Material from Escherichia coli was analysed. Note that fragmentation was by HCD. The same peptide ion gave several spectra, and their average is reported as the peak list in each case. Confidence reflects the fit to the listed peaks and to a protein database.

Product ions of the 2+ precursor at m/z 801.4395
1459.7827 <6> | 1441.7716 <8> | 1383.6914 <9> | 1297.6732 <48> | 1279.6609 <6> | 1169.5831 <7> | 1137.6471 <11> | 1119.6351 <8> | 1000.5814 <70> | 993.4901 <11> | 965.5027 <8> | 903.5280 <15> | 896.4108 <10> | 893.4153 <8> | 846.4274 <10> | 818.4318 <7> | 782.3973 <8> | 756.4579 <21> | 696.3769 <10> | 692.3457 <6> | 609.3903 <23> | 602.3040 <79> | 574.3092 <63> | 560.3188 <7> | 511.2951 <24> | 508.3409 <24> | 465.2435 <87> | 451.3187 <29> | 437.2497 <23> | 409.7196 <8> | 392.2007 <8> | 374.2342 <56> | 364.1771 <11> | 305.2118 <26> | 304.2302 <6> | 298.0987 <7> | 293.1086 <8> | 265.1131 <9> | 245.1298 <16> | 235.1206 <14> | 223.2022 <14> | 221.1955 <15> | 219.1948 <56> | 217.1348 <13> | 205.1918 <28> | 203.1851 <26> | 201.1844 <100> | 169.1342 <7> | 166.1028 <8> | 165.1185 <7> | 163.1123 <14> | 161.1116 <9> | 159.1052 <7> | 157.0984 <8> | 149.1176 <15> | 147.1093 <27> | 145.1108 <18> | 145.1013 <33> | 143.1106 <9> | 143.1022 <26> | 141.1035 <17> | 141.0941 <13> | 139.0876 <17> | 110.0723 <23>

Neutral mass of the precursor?
1600.864 Da, obtained as 2 × (m/z − 1.00728).

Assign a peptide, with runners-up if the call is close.
(itraq8)-C(cam)HPFFTGK(itraq8), 99%

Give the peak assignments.
imm(H) 110.0723
intact tag 305.2118
PFF internal 392.2007
a1 437.2497
y1 451.3187
b1 465.2435
y2 508.3409
y7-H2O 2+ 560.3188
a2 574.3092
b2 602.3040
y3 609.3903
y4 756.4579
a4 818.4318
b4 846.4274
y5 903.5280
a5 965.5027
b5 993.4901
y6 1000.5814
y7-H2O 1119.6351
y7 1137.6471